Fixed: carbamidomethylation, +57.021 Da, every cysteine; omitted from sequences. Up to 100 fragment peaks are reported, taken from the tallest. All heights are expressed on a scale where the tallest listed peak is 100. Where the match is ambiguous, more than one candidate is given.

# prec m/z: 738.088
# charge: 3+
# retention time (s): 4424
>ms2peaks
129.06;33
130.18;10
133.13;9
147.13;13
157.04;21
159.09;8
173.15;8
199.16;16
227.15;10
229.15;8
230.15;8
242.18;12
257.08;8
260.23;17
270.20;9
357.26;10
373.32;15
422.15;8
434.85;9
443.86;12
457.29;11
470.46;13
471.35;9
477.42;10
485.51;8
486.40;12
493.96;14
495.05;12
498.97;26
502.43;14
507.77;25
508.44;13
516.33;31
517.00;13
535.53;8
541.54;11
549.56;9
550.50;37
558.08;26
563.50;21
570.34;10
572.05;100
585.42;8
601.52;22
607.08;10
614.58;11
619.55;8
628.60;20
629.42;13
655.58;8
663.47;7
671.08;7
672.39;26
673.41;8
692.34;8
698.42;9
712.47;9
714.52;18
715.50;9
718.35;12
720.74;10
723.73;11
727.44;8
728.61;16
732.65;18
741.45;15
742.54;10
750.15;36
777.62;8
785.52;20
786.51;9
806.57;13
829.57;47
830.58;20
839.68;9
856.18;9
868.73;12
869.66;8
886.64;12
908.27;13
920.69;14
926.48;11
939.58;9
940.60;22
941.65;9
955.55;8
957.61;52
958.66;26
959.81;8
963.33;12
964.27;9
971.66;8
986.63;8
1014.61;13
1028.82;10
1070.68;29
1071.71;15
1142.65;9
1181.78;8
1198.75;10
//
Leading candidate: (carb)-LLQHHITQQLQDIVEILK
Chance of being right: 80%
Precursor neutral mass: 2211.242 Da
Peak labels:
b(9) 2+	572.05
y(8)	957.61
y(7)	829.57
b(12) 2+	750.15
a(1) or y(1)-H2O	129.06
y(9)	1070.68
y(8) isotope	958.66
b(5)	672.39
b(8) 2+	507.77
y(8)-NH3	940.60
y(5)	601.52
b(6)	785.52
y(7) isotope	830.58
b(10) 2+	628.60
y(6)	714.52
y(2)	260.23
y(3)	373.32
y(9) isotope	1071.71
b(15) 2+	920.69
y(4)	502.43
y(15) 2+	908.27
y(1)	147.13
b(8)	1014.61
b(13) 2+	806.57
b(7) 2+	443.86
a(2) or y(2)-H2O	242.18
y(10)	1198.75
y(17) 2+	1028.82
b(2)	270.20
y(6) isotope	715.50
b(14) 2+	856.18
b(6) isotope	786.51
y(8)-H2O	939.58
y(14) 2+	839.68
y(8)-NH3 isotope	941.65
b(9)	1142.65
b(11) 2+	692.34
b(5) isotope	673.41
a(8)	986.63
b(10)-H2O 2+	619.55
b(4)	535.53
y(10)-NH3	1181.78

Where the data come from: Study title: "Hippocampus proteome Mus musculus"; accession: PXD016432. The sample analysed here came from Mus musculus. Proteins were cut into peptides with trypsin. Note that the data were acquired on Orbitrap Fusion ETD with HCD fragmentation. Fragment tolerance: 0.5 m/z.